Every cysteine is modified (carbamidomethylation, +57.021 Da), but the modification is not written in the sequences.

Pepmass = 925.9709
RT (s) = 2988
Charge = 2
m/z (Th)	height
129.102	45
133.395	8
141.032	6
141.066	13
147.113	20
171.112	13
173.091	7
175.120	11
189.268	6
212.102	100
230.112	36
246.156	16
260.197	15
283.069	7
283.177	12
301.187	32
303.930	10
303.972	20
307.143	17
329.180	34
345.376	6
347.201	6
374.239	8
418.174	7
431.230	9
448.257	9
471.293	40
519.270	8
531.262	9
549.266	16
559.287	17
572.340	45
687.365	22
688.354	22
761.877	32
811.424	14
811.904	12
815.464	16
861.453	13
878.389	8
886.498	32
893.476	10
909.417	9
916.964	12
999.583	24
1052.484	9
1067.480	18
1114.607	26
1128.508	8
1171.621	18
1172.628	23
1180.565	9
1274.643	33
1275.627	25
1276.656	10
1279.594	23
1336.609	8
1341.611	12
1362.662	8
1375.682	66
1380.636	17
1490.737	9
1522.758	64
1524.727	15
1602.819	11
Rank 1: GTAVFTCDIAKDTPNIK
ID confidence: 99%
Could also be: none found
Modified residues: only the fixed ones
Elemental formula: C80H131N21O27S
Bond coverage: 14 of 16
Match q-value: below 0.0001
Protein match: Titin (Ttn, A2ASS6)
Species: Mus musculus
Residues the ladder does not order: G1-A3
What each peak is: 212.102 b(3)-H2O, 1375.682 y(12), 1522.758 y(13), 572.340 y(5), 129.102 y(1)-H2O, 471.293 y(4), 230.112 b(3), 329.180 b(4), 1274.643 y(11), 301.187 a(4), 886.498 y(8), 761.877 y(13) 2+, 1114.607 y(10), 999.583 y(9), 1279.594 b(12), 688.354 y(12) 2+, 687.365 y(6), 147.113 y(1), 1380.636 b(13), 559.287 b(6)-H2O, 815.464 y(7), 260.197 y(2), 811.424 y(14) 2+, 171.112 internal AV, 141.066 b(2)-H2O, 916.964 prec-H2O 2+, 374.239 y(3), 173.091 internal TA

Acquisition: The sample was obtained from Mus musculus. The proteins underwent trypsin digestion. The measurements used Q Exactive HF as the mass spectrometer and HCD for fragmentation.